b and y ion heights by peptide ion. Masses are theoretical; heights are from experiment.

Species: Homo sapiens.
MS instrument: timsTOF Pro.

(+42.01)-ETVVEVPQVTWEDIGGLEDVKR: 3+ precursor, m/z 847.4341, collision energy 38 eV
273.11  57 (b2)
303.21  24 (y2)
372.18  41 (b3)
402.28  25 (y3)
471.24  62 (b4)
517.31  18 (y4)
600.29  82 (b5)
646.35  23 (y5)
699.36  6 (b6)
708.86  46 (y12 2+)
759.38  42 (y13 2+)
808.92  23 (y14 2+)
816.46  5 (y7)
872.95  34 (y15 2+)
873.48  7 (y8)
921.47  100 (y16 2+)
971.01  43 (y17 2+)
986.56  18 (y9)
1035.53  37 (y18 2+)
1085.06  27 (y19 2+)
1101.59  27 (y10)
1134.60  42 (y20 2+)
1185.12  35 (y21 2+)
1230.63  19 (y11)
1416.71  18 (y12)
1517.76  5 (y13)
1616.83  28 (y14)

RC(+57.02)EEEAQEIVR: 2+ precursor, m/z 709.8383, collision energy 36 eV
317.14  100 (b2)
387.27  71 (y3)
446.18  34 (b3)
516.31  25 (y4)
575.22  63 (b4)
644.37  74 (y5)
704.27  60 (b5)
715.41  77 (y6)
775.30  57 (b6)
844.45  55 (y7)
903.36  73 (b7)
973.49  70 (y8)
1032.41  76 (b8)
1102.54  36 (y9)
1145.49  66 (b9)
1244.56  49 (b10)
1262.57  47 (y10)

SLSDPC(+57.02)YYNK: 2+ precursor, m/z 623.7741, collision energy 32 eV
201.12  17 (b2)
261.16  19 (y2)
288.16  9 (b3)
403.18  15 (b4)
424.22  56 (y3)
500.24  7 (b5)
587.28  20 (y4)
660.27  22 (b6)
747.31  16 (y5)
823.33  7 (b7)
844.37  81 (y6)
959.39  20 (y7)
986.39  13 (b8)
1046.42  100 (y8)

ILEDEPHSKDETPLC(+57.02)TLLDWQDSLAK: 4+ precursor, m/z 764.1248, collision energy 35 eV
227.18  45 (b2)
331.18  15 (y6 2+)
331.23  51 (y3)
356.22  11 (b3)
418.27  13 (y4)
424.22  40 (y7 2+)
471.24  33 (b4)
481.73  27 (y8 2+)
533.29  38 (y5)
538.27  45 (y9 2+)
600.29  31 (b5)
645.34  52 (y11 2+)
661.35  82 (y6)
697.34  14 (b6)
697.83  33 (b12 2+)
725.36  12 (y12 2+)
746.35  46 (b13 2+)
802.89  35 (b14 2+)
830.42  12 (y14 2+)
834.40  14 (b7)
847.43  96 (y7)
882.91  17 (b15 2+)
921.43  26 (b8)
933.43  75 (b16 2+)
962.46  100 (y8)
989.97  41 (b17 2+)
1046.52  29 (b18 2+)
1049.53  12 (b9)
1075.54  35 (y9)
1104.03  38 (b19 2+)
1188.63  6 (y10)
1197.07  41 (b20 2+)
1292.12  22 (y22 2+)
1449.70  27 (y12)
1491.70  17 (b13)

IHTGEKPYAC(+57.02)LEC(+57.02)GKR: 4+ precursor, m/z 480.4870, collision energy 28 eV
251.15  8 (b2)
360.24  69 (y3)
382.21  20 (b7 2+)
409.22  54 (b4)
461.72  42 (y7 2+)
463.74  73 (b8 2+)
497.23  73 (y8 2+)
499.26  61 (b9 2+)
520.27  93 (y4)
538.26  45 (b5)
579.27  41 (b10 2+)
627.29  46 (y10 2+)
649.31  100 (y5)
666.36  19 (b6)
691.34  41 (y11 2+)
700.34  51 (b12 2+)
762.39  64 (y6)
763.41  49 (b7)
780.35  40 (b13 2+)
922.42  8 (y7)
993.46  30 (y8)
1156.52  8 (y9)
1253.58  36 (y10)

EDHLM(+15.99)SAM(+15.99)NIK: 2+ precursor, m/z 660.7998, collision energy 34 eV
260.20  90 (y2)
382.14  98 (b3)
495.22  56 (b4)
521.28  83 (y4)
592.31  24 (y5)
642.26  100 (b5)
679.34  52 (y6)
800.32  27 (b7)
826.38  49 (y7)
939.46  30 (y8)
947.36  59 (b8)
1061.40  43 (b9)

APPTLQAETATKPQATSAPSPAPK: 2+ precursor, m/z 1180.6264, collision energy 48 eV
367.20  66 (b4)
412.26  64 (y4)
480.28  85 (b5)
596.34  100 (y6)
608.34  15 (b6)
667.38  58 (y7)
679.38  62 (b7)
754.41  64 (y8)
808.42  70 (b8)
855.46  52 (y9)
909.47  38 (b9)
980.50  64 (b10)
1151.61  84 (y12)
1209.65  84 (b12)
1279.70  59 (y13)
1606.84  58 (b16)